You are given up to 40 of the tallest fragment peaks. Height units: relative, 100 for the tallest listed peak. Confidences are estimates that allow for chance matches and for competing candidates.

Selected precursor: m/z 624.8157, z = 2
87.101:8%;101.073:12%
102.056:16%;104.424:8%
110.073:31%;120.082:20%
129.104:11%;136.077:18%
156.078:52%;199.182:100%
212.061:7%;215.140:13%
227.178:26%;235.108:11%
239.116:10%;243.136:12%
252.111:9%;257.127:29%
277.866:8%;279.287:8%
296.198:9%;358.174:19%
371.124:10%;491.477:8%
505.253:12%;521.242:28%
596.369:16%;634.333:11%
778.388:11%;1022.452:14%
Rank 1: ILEDGSIYTTH
Est. probability: 0.99
Modified residues: none | Theoretical neutral mass: 1247.6034 Da | Mass error: +10.8 ppm | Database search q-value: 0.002 | Protein match: Desmocollin-1 (DSC1, Q08554) | Species: Homo sapiens | Measured neutral mass: 1247.617 Da | Residues the ladder does not order: E3-D4, G5-I7
Explained peaks: {"102.056": "imm E", "110.073": "imm H", "136.077": "imm Y", "156.078": "y1", "199.182": "a2", "215.140": "int(LE-28)", "227.178": "b2", "239.116": "y2-18", "243.136": "int(LE)", "257.127": "y2", "358.174": "y3", "521.242": "y4", "778.388": "y7", "1022.452": "y9"}

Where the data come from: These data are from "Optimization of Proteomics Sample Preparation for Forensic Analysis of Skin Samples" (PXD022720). The sample was sourced from Homo sapiens. Sample details: material: epidermal skin (pooled from donors); extract: ProteaseMAX surfactant; time: 16 h trypsin digestion; digestion temperature: 37 °C. Cleaved with trypsin. These spectra were measured on Q Exactive.